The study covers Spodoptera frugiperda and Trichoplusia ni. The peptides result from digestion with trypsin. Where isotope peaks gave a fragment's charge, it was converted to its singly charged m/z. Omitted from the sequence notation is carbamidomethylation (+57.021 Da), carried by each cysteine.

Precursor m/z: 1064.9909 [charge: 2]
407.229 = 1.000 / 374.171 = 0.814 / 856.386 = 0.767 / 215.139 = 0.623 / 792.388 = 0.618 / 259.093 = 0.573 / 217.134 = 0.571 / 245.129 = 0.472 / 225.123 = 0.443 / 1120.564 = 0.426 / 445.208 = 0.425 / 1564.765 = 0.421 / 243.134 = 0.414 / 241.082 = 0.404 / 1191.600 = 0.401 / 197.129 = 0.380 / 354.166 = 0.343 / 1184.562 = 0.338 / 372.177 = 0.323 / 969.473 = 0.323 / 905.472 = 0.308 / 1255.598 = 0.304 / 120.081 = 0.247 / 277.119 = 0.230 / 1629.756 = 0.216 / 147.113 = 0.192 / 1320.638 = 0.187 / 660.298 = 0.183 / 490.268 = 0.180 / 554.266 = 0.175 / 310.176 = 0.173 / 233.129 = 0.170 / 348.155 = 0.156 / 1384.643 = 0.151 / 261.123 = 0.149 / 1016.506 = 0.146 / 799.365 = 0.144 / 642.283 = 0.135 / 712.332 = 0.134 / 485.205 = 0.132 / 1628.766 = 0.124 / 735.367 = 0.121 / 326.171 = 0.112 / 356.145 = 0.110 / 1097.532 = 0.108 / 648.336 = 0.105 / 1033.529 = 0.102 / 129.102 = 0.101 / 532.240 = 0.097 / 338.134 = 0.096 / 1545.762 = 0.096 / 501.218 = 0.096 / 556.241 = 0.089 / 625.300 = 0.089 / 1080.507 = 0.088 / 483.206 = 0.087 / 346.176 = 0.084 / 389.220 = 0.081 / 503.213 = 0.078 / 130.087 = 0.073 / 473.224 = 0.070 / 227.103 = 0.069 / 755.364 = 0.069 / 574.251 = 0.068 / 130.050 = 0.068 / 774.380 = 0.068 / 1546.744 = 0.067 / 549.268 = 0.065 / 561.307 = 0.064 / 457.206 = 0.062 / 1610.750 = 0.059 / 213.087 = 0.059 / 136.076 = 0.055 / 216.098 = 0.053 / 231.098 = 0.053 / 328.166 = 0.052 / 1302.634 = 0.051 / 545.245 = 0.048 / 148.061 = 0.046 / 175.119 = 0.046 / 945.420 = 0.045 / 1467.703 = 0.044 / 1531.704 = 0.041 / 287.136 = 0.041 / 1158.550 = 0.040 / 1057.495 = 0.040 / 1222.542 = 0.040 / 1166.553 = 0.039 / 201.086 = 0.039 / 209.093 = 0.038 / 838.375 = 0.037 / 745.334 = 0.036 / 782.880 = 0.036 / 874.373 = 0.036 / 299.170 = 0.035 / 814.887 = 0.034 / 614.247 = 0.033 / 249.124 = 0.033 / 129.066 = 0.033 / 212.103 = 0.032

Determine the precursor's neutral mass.
2127.967 Da, from (m/z − 1.00728) × 2.

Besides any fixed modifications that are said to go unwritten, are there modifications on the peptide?
Yes. To report: oxidation on M16.

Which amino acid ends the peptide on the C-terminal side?
Lysine, symbol K.

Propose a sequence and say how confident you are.
ELEEPFEASQIGSSAM(ox)PYK (confidence 0.99)

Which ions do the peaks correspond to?
y(1) +K 147.113, y(2) +Y 310.176, y(3) +P 407.229, y(4) +M(ox) 554.266, y(5) +A 625.300, y(6) +S 712.332, y(7) +S 799.365, y(8) +G 856.386, y(9) +I 969.473, y(10) +Q 1097.532, y(10)(2+) 549.268, y(11) +S 1184.562, y(12) +A 1255.598, y(13) +E 1384.643, y(14) +F 1531.704, y(15) +P 1628.766, y(15)(2+) 814.887, b(2) +EL 243.134, b(3) +E 372.177, b(4) +E 501.218, b(6) +PF 745.334, b(8) +EA 945.420, y(1)-H2O 129.102, y(1)-NH3 130.087, y(3)-H2O 389.220, y(4)-CH4SO 490.268, y(5)-CH4SO 561.307, y(6)-CH4SO 648.336, y(7)-CH4SO 735.367, y(8)-CH4SO 792.388, y(8)-H2O 838.375, y(9)-CH4SO 905.472, y(10)-CH4SO 1033.529, y(10)-NH3 1080.507, y(11)-CH4SO 1120.564, y(11)-H2O 1166.553, y(12)-CH4SO 1191.600, y(13)-CH4SO 1320.638, y(14)-CH4SO 1467.703, y(15)-CH4SO 1564.765, y(15)-H2O 1610.750, y(15)-CH4SO(2+) 782.880, b(2)-H2O 225.123, b(3)-H2O 354.166, b(4)-H2O 483.206, a(2) 215.139, a(4) 473.224, int(EA) 201.086, int(EP-H2O) 209.093, int(SQ) 216.098, int(PF-CO) 217.134, int(EP) 227.103, int(EE-CO) 231.098, int(PY-CO) 233.129, int(EE-H2O) 241.082, int(PF) 245.129, int(FE-CO) 249.124, int(EE) 259.093, int(PY) 261.123, int(FE) 277.119, int(ASQ) 287.136, int(QIG) 299.170, int(EEP-H2O) 338.134, int(FEA) 348.155, int(EEP) 356.145, int(EPF) 374.171, int(PFEA) 445.208, int(EEPF) 503.213, int(PFEAS) 532.240, int(PFEASQ) 660.298, imm F 120.081, imm Y 136.076, y(15) 13C 1629.756